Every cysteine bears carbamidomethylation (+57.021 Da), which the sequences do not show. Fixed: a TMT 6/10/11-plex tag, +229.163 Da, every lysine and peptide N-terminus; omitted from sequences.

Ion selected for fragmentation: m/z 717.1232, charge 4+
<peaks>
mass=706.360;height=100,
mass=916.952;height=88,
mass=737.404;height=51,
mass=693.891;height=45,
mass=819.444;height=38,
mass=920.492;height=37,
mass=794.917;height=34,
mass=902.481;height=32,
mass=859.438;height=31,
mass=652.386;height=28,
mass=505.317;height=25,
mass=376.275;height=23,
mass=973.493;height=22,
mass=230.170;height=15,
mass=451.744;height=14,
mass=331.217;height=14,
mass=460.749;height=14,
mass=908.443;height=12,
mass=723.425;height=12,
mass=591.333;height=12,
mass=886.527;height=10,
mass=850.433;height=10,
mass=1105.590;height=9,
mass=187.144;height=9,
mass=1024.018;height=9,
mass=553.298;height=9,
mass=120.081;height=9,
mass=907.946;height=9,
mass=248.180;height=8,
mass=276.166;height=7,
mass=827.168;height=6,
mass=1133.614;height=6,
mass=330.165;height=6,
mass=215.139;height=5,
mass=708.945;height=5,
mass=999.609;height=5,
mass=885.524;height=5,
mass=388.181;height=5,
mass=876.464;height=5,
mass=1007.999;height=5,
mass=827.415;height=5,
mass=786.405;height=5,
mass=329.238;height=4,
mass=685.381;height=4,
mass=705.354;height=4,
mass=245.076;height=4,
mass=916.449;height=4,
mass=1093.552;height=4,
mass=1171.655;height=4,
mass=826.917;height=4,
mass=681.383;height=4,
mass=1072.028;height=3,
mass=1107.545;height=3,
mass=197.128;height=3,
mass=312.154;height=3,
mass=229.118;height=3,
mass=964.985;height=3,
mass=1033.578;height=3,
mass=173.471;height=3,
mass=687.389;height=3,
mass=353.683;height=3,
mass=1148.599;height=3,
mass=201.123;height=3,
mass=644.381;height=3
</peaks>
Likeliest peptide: TPYDITIDEDSPRPGQQAFEK (prob. 99%)
Error: +1.4 ppm | Share of listed intensity explained: 83% | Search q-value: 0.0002 | Source protein: Phosphotransferase (CTHT_0057190, G0SCG9) | Order not shown by the fragments: P2-Y3, P12-R13, P14-Q16
Peak labels: 120.081: F immonium; 187.144: internal IT-CO; 197.128: internal IT-H2O; 201.123: internal DI-CO; 215.139: internal IT; 229.118: internal DI; 230.170: tag ion; 245.076: internal DE; 312.154: internal DIT-H2O; 330.165: internal DIT; 331.217: b1; 376.275: y1; 505.317: y2; 591.333: b3; 652.386: y3; 693.891: y10++; 706.360: b4; 723.425: y4; 737.404: y11++; 786.405: y12-NH3++; 794.917: y12++; 819.444: b5; 850.433: y13-H2O++; 859.438: y13++; 902.481: b6-H2O; 907.946: y14-H2O++; 908.443: y14-NH3++; 916.952: y14++; 920.492: b6; 964.985: y15-NH3++; 973.493: y15++; 1007.999: b16++; 1024.018: y16++; 1033.578: b7; 1072.028: b17++; 1107.545: b18++; 1133.614: y8; 1148.599: b8

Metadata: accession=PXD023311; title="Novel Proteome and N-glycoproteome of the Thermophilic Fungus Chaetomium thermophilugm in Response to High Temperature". Organism: Thermochaetoides thermophila. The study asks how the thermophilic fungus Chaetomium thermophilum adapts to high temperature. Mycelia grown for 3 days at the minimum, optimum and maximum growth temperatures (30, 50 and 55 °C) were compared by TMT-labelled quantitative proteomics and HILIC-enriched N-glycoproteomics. Experimental condition: strain: CGMCC 3.17990; material: mycelium; medium: CCM medium; time: 3 days growth; temperature: 30, 50 and 55 °C mixed in one TMT set; fraction: 10. Digestion of the proteins employed trypsin. Which instrument and fragmentation? Q Exactive Plus and HCD.